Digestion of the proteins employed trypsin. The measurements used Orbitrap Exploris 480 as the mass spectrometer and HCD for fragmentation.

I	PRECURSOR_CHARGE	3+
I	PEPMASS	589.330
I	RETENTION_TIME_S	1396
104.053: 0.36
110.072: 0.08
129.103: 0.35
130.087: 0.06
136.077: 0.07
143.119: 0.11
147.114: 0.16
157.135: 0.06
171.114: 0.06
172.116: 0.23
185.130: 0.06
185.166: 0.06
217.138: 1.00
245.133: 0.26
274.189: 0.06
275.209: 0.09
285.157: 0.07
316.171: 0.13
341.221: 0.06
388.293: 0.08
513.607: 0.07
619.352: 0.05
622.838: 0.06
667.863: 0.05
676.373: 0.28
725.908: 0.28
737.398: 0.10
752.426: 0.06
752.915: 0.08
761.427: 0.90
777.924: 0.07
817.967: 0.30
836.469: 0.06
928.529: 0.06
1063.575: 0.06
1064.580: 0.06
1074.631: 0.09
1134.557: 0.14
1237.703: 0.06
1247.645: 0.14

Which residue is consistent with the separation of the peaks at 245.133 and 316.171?
Measured gap 71.038 versus residue mass 71.037: a match to alanine (A).

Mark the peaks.
| m/z | ion |
|---|---|
| 104.05 | immonium M |
| 129.10 | y1-H2O |
| 130.09 | y1-NH3 |
| 136.08 | immonium Y |
| 143.12 | internal AV-CO |
| 147.11 | y1 |
| 157.14 | internal LA-CO |
| 171.11 | internal AV |
| 185.13 | internal LA |
| 217.14 | a2 |
| 245.13 | b2 |
| 275.21 | y2 |
| 285.16 | internal AVN |
| 316.17 | b3 |
| 388.29 | y3 |
| 619.35 | y10²⁺ |
| 667.86 | y11-NH3²⁺ |
| 676.37 | y11²⁺ |
| 725.91 | y12²⁺ |
| 752.43 | y13-H2O²⁺ |
| 752.92 | y13-NH3²⁺ |
| 761.43 | y13²⁺ |
| 817.97 | y14²⁺ |
| 1074.63 | y9 |
| 1237.70 | y10 |

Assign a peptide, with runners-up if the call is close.
MLAVNYSTLRNDLKK - confident, 99%

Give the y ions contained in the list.
y1, y2, y3, y9, y10, y11, y12, y13 and y14.

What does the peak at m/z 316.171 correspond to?
m/z 316.171 is identified as b3, representing the first 3 residues (MLA), charge 1+.

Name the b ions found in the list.
b2 and b3.

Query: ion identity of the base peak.
Identity of m/z 217.138: a2 - the first 2 residues (ML), charge 1+, minus CO.